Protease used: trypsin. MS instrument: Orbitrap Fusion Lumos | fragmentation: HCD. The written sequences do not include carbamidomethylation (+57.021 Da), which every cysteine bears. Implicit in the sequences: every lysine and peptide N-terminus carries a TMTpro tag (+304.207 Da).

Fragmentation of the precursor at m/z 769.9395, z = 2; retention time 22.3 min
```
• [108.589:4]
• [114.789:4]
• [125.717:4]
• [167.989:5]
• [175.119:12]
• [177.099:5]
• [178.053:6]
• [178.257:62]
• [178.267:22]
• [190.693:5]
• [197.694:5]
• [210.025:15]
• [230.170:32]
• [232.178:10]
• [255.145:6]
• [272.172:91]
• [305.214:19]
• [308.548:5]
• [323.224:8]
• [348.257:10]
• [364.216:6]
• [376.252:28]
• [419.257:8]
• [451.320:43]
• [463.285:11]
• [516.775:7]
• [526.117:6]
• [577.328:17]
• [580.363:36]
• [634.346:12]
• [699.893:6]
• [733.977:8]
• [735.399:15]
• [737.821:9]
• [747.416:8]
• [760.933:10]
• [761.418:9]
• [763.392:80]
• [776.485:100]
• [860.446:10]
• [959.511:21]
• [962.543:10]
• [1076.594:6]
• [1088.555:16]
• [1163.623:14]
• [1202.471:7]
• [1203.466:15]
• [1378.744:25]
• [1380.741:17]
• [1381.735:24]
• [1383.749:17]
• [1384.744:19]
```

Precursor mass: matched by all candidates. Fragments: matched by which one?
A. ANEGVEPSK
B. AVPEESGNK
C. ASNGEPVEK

(C)

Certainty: 99%
Peak assignments:
305.214  intact tag
348.257  a1
376.252  b1
451.320  y1
463.285  b2
577.328  b3
580.363  y2
634.346  b4
735.399  a5
760.933  precursor-H2O^2
761.418  precursor-NH3^2
763.392  b5
776.485  y4
860.446  b6
959.511  b7
962.543  y6
1076.594  y7
1088.555  b8
1163.623  y8